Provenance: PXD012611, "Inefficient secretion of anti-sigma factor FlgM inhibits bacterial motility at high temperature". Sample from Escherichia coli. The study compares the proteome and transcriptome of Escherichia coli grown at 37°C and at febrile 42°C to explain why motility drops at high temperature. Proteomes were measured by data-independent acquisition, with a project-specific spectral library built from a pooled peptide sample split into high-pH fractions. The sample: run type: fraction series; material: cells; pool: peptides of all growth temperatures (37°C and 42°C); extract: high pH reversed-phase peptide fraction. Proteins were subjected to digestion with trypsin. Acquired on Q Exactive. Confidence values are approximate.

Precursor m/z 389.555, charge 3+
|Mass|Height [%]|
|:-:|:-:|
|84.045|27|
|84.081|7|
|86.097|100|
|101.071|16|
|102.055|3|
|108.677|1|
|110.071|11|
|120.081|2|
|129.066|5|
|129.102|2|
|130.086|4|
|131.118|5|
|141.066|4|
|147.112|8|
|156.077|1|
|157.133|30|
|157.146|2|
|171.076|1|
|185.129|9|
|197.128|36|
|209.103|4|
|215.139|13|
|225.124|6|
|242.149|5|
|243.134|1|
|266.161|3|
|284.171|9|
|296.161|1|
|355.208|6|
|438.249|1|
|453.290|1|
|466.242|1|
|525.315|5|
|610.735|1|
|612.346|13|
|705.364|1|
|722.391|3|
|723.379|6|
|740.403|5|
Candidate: ELALQSGLAHK [0.99]
Mods: none; Formula: C51H87N15O16; Calculated monoisotopic mass: 1165.6455 Da; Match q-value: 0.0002; Species: Escherichia coli; Order taken from the database: E1-L2, A3-L4, G7-L8
Labelled peaks:
84.045 immonium E-H2O
84.081 immonium K-NH3
86.097 immonium L/I
101.071 immonium Q
102.055 a1
110.071 immonium H
129.102 y1-H2O
130.086 y1-NH3
147.112 y1
157.133 LA-CO internal
185.129 LA internal
209.103 AH internal
215.139 a2
225.124 b2-H2O
242.149 LQ internal
243.134 b2
266.161 y2-H2O
284.171 y2
296.161 b3-H2O
355.208 y3
525.315 y5
612.346 y6
722.391 y7-H2O
723.379 y7-NH3
740.403 y7